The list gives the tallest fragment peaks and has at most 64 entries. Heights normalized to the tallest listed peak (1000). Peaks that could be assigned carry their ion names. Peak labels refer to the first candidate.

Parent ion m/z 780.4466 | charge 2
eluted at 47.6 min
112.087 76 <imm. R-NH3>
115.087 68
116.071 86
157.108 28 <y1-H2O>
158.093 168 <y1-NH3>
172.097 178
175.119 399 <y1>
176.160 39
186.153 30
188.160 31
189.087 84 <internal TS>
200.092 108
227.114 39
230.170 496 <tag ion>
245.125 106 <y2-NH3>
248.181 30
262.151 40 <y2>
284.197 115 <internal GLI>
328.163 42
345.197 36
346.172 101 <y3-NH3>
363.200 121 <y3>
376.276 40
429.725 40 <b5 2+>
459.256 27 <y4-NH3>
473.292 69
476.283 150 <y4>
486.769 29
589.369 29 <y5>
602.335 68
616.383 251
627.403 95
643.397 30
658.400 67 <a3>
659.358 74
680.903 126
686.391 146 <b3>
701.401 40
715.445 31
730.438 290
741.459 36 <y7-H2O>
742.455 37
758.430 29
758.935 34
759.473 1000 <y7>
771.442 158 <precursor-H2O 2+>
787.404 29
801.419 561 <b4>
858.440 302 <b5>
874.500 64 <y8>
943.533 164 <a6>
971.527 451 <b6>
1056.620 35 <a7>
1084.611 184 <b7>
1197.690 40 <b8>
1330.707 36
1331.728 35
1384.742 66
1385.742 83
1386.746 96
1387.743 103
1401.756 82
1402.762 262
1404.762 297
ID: (+229.16)-VEK(+100.02)DGLILTSR
Certainty: strong, 90%
Calculated monoisotopic mass: 1558.8769 Da; Precursor mass error: +1.1 ppm; Explained intensity: 63%; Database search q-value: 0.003; Protein match: Parkinson disease protein 7 homolog (Park7, Q99LX0); Order taken from the database: V1-K3

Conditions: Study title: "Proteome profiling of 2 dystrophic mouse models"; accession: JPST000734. Organism of origin: Mus musculus. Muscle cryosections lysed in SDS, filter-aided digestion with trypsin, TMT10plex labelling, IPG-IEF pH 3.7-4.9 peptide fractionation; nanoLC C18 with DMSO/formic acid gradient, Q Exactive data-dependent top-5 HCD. Conditions of this sample: strain: C57BL/6 background; material: tibialis anterior muscle; health: mixed: healthy and Duchenne muscular dystrophy models; multiplexed genotypes: wild type, mdx, mdx52 (3 mice each); fraction: IEF fraction 23. Proteins were subjected to digestion with trypsin. Run on Q Exactive, fragmented with HCD.